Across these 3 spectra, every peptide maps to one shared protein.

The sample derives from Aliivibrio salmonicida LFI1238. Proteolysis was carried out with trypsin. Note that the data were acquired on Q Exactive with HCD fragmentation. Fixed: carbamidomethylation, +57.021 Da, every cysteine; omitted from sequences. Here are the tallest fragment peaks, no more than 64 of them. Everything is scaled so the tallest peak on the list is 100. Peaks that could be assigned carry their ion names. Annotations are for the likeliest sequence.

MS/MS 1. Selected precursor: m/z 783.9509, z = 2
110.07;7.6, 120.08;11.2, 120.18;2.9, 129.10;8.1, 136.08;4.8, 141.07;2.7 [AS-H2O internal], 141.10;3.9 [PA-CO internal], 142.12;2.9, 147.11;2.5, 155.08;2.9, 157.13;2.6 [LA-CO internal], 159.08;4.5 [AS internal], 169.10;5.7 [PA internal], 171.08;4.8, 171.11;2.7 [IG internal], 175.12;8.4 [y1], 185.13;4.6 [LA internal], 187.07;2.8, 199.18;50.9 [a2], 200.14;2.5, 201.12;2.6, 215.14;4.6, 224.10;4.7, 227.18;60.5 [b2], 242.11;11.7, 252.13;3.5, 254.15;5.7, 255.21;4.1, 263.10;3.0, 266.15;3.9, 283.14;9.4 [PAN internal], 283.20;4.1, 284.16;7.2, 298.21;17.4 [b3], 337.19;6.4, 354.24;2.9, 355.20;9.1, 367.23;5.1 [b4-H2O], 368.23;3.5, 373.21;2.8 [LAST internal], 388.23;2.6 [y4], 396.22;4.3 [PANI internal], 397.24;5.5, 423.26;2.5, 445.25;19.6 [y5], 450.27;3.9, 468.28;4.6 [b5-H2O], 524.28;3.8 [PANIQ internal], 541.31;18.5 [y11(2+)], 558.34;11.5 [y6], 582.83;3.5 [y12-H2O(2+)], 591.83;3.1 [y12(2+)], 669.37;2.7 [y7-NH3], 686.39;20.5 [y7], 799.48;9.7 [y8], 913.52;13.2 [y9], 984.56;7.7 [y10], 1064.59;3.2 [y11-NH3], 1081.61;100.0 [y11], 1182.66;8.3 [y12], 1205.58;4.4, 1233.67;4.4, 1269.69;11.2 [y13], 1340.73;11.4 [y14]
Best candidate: LLASTPANIQIGGGVR
Confidence: near certain

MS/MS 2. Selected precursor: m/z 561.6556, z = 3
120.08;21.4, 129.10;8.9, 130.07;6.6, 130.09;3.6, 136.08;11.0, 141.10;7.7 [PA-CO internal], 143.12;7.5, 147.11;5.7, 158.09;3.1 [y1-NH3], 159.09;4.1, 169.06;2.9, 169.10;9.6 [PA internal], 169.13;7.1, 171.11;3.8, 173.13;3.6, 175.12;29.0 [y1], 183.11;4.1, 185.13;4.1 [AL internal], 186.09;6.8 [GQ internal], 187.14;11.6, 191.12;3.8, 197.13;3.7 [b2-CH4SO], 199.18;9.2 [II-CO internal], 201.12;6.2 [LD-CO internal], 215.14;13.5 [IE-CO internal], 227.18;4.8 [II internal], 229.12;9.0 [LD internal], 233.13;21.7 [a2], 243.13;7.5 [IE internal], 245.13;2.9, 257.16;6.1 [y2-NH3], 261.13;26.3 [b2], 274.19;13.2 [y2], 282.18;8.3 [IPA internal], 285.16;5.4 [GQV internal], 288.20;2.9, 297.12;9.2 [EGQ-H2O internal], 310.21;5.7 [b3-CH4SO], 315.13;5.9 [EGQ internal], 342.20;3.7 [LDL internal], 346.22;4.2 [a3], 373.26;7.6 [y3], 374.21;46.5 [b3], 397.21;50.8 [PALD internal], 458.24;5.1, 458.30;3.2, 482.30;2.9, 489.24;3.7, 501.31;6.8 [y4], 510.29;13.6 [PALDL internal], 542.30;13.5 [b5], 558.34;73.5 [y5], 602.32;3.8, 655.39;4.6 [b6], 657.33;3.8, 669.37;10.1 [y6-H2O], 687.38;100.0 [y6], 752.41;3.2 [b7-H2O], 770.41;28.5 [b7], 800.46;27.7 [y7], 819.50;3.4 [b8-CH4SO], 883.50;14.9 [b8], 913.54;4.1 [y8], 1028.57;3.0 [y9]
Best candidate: M(ox)IIPALDLIEGQVVR
Confidence: near certain

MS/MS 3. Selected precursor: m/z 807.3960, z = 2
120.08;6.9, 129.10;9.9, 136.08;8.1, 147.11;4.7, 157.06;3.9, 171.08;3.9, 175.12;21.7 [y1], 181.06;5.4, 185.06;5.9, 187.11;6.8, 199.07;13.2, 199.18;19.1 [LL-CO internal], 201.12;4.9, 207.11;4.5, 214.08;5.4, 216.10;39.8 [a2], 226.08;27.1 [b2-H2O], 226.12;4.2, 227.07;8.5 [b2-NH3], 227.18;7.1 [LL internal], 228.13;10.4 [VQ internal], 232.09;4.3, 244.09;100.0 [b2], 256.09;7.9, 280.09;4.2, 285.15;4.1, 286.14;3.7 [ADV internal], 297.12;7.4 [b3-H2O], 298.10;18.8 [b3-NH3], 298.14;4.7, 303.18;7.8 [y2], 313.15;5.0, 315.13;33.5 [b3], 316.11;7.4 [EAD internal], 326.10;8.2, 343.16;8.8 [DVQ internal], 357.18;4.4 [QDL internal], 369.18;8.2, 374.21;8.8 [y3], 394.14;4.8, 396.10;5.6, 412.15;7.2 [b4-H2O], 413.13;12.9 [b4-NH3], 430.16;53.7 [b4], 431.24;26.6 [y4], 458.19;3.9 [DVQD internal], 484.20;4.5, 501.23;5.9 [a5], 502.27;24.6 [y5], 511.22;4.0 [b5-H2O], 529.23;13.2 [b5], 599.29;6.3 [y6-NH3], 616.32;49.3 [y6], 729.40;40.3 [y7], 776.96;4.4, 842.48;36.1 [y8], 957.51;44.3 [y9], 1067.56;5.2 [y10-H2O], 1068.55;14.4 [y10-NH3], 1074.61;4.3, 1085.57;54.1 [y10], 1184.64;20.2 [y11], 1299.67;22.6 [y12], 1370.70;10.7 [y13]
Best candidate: NEADVQDLLNAGAQR
Confidence: near certain

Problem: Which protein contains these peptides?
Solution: 1-(5-phosphoribosyl)-5-[(5-phosphoribosylamino)methylideneamino] imidazole-4-carboxamide isomerase (hisA, B6EJ92).

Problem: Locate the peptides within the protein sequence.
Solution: MIIPALDLIEGQVVR (1-15), LLASTPANIQIGGGVR (68-83), NEADVQDLLNAGAQR (84-98).

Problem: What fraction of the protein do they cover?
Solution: They cover 19% of the protein, 46 of its 245 residues.